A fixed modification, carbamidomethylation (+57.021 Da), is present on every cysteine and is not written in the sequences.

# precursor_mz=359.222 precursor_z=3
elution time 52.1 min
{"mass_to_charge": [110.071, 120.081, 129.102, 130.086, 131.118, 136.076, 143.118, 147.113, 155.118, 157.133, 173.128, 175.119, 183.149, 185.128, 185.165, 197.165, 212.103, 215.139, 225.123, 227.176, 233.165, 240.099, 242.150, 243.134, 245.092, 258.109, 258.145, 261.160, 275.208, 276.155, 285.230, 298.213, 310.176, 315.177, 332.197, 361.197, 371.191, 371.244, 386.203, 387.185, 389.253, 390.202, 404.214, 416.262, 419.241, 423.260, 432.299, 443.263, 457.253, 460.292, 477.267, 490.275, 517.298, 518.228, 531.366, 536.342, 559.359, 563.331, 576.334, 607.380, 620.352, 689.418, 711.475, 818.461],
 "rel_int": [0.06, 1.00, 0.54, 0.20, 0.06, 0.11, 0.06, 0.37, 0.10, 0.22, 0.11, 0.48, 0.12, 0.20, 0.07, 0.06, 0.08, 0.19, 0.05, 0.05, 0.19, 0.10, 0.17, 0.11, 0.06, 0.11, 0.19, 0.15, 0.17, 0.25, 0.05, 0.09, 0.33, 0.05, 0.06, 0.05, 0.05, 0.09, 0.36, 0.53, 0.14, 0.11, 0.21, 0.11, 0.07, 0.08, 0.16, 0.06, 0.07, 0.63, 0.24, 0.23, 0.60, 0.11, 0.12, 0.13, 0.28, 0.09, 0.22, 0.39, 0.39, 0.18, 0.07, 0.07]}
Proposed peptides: {"KLFAVIQEK": "almost certain"}
Mods: none
Formula: C51H86N12O13
Intensity explained: 54%
Cleavages seen: 6 of 8
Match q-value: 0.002
Observed mass: 1074.644 Da
Marked peaks: immonium F = 120.081, b4 = 460.292, y4 = 517.298, y1-18 = 129.102, y3-17 = 387.185, y1 = 147.113, y3-18 = 386.203, b5 = 559.359, y2 = 276.155, y3 = 404.214, y1-17 = 130.086, y2-18 = 258.145, int LF-28 = 233.165, int IQ = 242.150, a4 = 432.299, int LF = 261.160, b3 = 389.253, a5 = 531.366, int QE = 258.109, int QE-18 = 240.099, b3-18 = 371.244, int LFA = 332.197, b4-17 = 443.263, int IQE = 371.191

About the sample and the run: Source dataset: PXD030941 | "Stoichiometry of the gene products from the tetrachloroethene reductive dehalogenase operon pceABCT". Proteolytic enzyme: trypsin. What were the spectra measured on? Orbitrap Exploris 480.